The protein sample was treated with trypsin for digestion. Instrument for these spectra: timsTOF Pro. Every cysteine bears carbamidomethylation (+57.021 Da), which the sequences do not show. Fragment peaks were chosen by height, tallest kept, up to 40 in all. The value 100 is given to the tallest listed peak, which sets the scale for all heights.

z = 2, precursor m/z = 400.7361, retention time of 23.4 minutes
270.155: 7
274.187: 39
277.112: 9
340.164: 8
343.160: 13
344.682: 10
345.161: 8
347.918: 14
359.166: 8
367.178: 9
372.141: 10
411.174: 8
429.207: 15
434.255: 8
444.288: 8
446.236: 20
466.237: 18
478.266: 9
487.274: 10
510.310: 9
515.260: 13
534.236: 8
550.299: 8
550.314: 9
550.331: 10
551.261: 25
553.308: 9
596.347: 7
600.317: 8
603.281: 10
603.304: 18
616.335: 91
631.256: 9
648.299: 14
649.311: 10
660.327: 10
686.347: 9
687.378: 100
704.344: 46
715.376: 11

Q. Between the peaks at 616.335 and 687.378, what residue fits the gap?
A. Measured gap 71.043 versus residue mass 71.037: a match to alanine (A).

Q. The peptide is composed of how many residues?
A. 8 residues in total.

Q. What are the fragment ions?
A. 687.378 is y7, 616.335 is y6, 274.187 is y2, 446.236 is y4, 429.207 is y4-NH3, 343.160 is int. GLGD

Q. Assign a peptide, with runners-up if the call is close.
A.
- LAGLGDVR (98%)

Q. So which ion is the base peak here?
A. The annotation at m/z 687.378 is y7, which stands for the last 7 residues (AGLGDVR), charge 1+.

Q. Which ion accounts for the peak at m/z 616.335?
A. That peak, m/z 616.335, is y6: the last 6 residues (GLGDVR), charge 1+.

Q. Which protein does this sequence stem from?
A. Glycerol-3-phosphate acyltransferase (plsY, Q578A0), residues 33 to 40.

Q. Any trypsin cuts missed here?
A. Missed cleavages: none.